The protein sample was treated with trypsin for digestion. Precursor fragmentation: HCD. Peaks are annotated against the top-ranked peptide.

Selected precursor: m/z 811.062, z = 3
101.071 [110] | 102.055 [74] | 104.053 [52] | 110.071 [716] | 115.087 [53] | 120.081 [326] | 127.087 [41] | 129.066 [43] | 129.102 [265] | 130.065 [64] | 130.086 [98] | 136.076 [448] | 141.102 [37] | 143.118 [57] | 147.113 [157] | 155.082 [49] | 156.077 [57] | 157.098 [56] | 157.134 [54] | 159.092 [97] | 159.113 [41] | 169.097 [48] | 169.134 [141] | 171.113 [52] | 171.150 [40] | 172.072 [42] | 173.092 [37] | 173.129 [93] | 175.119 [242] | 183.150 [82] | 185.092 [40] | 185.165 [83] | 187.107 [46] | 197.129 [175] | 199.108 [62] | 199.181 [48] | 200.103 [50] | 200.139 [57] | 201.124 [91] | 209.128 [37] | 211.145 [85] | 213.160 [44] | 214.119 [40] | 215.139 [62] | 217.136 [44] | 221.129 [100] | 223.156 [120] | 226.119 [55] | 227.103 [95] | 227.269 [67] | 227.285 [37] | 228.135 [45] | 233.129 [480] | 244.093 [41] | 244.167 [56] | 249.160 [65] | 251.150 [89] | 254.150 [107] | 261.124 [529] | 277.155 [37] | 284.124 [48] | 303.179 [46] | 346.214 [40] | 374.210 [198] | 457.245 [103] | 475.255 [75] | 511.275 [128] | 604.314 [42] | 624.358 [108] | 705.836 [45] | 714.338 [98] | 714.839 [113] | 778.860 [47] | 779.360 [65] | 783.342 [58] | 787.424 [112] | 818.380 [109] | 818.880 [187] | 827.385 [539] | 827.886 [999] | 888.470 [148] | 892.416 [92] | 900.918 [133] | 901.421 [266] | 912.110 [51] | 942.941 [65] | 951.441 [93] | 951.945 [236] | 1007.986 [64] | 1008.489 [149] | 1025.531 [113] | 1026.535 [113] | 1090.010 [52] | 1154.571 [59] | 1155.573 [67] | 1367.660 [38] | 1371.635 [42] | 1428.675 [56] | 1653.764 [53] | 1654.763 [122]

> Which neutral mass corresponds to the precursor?
Neutral mass: 2430.164 Da; formula: (m/z − 1.00728) × 3.

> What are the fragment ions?
y1 +R	175.12
y2 +Q	303.18
y4 +HA	511.28
y5 +L	624.36
y6 +Y	787.42
y7 +T	888.47
y8 +H	1025.53
y9 +E	1154.57
y12++ +GSE	714.34
y13++ +E	778.86
y14 +P	1653.76
y14++	827.39
y15++ +F	900.92
y16++ +T	951.44
y17++ +I	1007.99
b1 +(+43.01)-L	157.10
b2 +P	254.15
y14-H2O++	818.38
y14-NH3++	818.88
b16-H2O++	951.95
a1	129.10
int(IT-H2O)	197.13
int(PE-CO)	199.11
int(AQ)	200.10
int(IT)	215.14
int(LH-CO)	223.16
int(PE)	227.10
int(PY-CO)	233.13
int(YI-CO)	249.16
int(LH)	251.15
int(PY)	261.12
int(YI)	277.16
int(PEG)	284.12
int(PYI)	374.21
int(PYIT)	475.26
imm(Q)	101.07
imm(E)	102.06
imm(H)	110.07
imm(F)	120.08
imm(Y)	136.08
y12++ isotope	714.84
y13++ isotope	779.36
y14++ isotope	827.89
y15++ isotope	901.42
y17++ isotope	1008.49
y8 isotope	1026.54
y9 isotope	1155.57

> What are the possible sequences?
(+43.01)-LPYITFPEGSEEHTYLHAQR [85%]

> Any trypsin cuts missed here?
Missed sites: 0.